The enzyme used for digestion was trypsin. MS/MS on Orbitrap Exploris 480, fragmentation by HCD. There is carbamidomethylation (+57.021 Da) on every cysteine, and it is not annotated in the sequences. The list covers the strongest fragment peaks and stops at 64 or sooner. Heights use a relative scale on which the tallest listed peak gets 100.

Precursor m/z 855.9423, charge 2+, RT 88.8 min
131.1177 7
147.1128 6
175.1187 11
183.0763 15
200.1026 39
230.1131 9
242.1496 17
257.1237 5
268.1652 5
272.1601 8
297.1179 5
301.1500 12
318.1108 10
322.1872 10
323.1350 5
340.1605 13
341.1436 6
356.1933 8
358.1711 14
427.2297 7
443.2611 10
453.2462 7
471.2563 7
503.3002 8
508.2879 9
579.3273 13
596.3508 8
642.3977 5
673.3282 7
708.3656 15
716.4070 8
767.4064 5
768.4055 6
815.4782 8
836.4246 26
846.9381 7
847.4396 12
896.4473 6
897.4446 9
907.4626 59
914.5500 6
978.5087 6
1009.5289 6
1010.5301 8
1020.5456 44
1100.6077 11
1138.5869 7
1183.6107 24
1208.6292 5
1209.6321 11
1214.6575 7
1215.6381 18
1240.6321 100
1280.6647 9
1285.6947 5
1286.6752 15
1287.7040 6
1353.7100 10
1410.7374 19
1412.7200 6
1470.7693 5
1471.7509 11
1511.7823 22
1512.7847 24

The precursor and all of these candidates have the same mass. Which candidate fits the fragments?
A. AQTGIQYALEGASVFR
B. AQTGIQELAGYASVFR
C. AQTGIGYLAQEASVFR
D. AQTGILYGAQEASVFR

C, which is AQTGIGYLAQEASVFR. Matched b and y ions per candidate: 12 for A, 12 for B, 17 for C and 15 for D.

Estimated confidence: 99%
Peak labels: 175.1187 [y1+], 183.0763 [b2-NH3+], 200.1026 [b2+], 230.1131 [int. QT], 272.1601 [int. TGI], 301.1500 [b3+], 322.1872 [y2+], 340.1605 [b4-H2O+], 341.1436 [b4-NH3+], 358.1711 [b4+], 443.2611 [a5+], 453.2462 [b5-H2O+], 471.2563 [b5+], 508.2879 [y4+], 579.3273 [y5+], 673.3282 [b7-H2O+], 708.3656 [y6+], 836.4246 [y7+], 846.9381 [precursor-H2O++], 847.4396 [precursor-H2O++ iso1], 907.4626 [y8+], 1020.5456 [y9+], 1183.6107 [y10+], 1240.6321 [y11+], 1353.7100 [y12+], 1410.7374 [y13+], 1511.7823 [y14+], 1512.7847 [y14+ iso1]
Further peaks fit a co-eluting peptide: MADIAAQLEGTAYVTR [z=2] - 318.1108 [b3+], 767.4064 [y7+], 896.4473 [y8+], 1009.5289 [y9+], 1208.6292 [y11+]